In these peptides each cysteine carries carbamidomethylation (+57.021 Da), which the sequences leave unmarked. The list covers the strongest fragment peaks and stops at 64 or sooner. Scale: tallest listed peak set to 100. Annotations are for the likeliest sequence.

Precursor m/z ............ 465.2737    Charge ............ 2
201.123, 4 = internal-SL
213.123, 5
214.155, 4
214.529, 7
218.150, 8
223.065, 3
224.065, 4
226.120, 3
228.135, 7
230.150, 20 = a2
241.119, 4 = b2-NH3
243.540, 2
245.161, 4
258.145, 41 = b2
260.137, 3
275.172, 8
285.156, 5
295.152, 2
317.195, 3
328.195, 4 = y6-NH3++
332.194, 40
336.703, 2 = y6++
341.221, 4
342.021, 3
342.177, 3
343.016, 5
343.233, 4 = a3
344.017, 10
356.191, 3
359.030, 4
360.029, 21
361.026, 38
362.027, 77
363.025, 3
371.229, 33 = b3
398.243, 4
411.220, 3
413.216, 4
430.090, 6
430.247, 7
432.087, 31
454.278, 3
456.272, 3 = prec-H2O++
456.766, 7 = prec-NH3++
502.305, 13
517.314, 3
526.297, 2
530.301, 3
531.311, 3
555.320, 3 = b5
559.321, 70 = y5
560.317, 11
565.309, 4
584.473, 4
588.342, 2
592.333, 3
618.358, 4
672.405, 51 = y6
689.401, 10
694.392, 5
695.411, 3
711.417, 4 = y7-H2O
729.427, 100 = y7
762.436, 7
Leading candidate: K(lac)GIPSSLR 0.85
PTMs: lactylation on K1
From protein: TBC1 domain family member 10B (TBC1D10B, Q4KMP7)
Neutral mass: 928.533 Da

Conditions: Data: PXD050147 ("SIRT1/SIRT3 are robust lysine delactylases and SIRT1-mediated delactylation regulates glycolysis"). This sample is of Homo sapiens origin. Protein cleavage by trypsin. Mass spectrometer: Q Exactive HF. Fragmentation method: HCD.